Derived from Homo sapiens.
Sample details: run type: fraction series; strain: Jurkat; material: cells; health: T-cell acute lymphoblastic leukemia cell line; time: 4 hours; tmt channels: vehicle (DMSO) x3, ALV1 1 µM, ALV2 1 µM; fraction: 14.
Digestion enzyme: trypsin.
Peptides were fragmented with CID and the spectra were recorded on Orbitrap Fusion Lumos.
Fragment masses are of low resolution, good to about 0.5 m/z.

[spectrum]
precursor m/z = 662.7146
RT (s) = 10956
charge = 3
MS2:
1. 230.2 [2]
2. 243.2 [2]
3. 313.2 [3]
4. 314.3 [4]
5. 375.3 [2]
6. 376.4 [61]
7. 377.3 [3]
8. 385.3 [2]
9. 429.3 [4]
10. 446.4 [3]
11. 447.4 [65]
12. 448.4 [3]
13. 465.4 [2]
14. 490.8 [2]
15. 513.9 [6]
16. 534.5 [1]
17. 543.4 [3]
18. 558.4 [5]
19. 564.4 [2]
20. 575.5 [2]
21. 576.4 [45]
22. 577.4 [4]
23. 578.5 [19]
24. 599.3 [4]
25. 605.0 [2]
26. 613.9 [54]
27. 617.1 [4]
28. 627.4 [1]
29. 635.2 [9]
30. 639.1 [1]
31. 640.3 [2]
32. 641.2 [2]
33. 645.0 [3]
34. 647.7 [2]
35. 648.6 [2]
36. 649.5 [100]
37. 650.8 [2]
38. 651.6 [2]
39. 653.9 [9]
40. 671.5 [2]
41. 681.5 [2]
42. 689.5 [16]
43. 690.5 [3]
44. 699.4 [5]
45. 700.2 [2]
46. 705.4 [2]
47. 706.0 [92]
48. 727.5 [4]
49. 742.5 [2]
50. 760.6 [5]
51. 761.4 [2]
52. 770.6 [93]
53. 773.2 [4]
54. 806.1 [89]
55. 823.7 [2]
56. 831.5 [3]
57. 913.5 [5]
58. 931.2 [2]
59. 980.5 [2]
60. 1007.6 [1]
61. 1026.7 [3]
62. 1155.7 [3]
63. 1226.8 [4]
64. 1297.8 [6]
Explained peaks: 376.4 y(1); 377.3 y(1) iso1; 429.3 y(2)-18; 447.4 y(2); 513.9 b(8)^2; 558.4 y(3)-18; 576.4 y(3); 577.4 y(3) iso1; 578.5 b(9)^2; 599.3 b(4); 605.0 b(10)-18^2; 613.9 b(10)^2; 649.5 b(11)^2; 671.5 y(4)-18; 689.5 y(4); 690.5 y(4) iso1; 706.0 b(12)^2; 727.5 b(5); 760.6 y(5); 761.4 y(5) iso1; 770.6 b(13)^2; 806.1 b(14)^2; 831.5 y(6); 913.5 b(7); 1026.7 b(8); 1155.7 b(9); 1226.8 b(10); 1297.8 b(11)
Best match: [TMT6plex]-GQALQGELEAALEAK[TMT6plex], 99%
Molecular formula: C81[13C]8H150N20[15N]2O28 | Mass error: +1.0 ppm | Cleavages seen: 10 of 14 | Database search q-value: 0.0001 | Protein: Pericentrin (PCNT, O95613) | Position in protein: 1785-1799 | Observed mass: 1985.122 Da